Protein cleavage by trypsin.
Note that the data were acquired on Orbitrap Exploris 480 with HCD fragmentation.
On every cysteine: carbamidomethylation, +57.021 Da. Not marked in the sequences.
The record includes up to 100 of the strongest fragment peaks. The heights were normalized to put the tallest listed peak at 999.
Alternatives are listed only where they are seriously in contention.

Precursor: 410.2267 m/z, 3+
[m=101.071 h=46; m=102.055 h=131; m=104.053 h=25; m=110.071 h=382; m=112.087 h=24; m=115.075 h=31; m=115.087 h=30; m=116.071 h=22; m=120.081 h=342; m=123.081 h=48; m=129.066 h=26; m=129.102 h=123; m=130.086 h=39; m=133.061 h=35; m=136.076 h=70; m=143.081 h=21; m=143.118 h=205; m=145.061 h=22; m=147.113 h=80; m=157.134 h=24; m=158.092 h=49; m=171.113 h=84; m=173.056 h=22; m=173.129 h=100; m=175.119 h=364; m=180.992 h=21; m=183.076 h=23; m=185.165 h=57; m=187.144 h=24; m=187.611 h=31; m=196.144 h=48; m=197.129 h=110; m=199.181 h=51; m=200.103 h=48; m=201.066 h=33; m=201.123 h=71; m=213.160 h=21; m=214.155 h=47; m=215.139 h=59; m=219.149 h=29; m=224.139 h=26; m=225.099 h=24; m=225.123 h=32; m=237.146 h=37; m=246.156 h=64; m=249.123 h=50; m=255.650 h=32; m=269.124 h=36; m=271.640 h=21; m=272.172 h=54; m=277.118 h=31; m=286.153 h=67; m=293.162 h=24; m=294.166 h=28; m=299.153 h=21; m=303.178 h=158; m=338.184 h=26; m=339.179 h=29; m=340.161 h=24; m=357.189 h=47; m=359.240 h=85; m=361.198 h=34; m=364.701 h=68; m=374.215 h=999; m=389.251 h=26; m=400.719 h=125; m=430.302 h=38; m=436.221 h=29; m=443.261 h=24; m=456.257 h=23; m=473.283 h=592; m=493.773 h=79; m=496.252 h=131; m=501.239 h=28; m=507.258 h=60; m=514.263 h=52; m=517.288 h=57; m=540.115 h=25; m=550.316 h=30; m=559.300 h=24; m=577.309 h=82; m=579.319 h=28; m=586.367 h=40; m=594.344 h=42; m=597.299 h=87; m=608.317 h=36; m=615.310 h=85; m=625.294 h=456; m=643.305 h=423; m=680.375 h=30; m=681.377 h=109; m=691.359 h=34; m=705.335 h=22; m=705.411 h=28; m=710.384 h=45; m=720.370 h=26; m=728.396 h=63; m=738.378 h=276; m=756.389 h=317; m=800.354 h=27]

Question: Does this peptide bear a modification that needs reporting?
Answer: No modifications to list.

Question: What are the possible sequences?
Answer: EIRDELVAQR
Posterior probability: 0.99

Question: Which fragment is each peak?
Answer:
y1: 175.119
y2: 303.178
y3: 374.215
y3^2: 187.611
y4: 473.283
y4^2: 237.146
y5: 586.367
y8^2: 493.773
y9^2: 550.316
b4: 514.263
b5: 643.305
b6: 756.389
y1-17: 158.092
y2-17: 286.153
y3-17: 357.189
y4-17: 456.257
b2-18: 225.123
b4-18: 496.252
b4-17^2: 249.123
b5-18: 625.294
b6-18: 738.378
a1: 102.055
a2: 215.139
a5: 615.310
a6: 728.396
VA-28 internal: 143.118
VA internal: 171.113
LV-28 internal: 185.165
AQ internal: 200.103
LV internal: 213.160
imm Q: 101.071
imm R-17: 112.087

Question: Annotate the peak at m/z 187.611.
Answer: The peak at m/z 187.611 belongs to y3^2, i.e. the last 3 residues (AQR), charge 2+.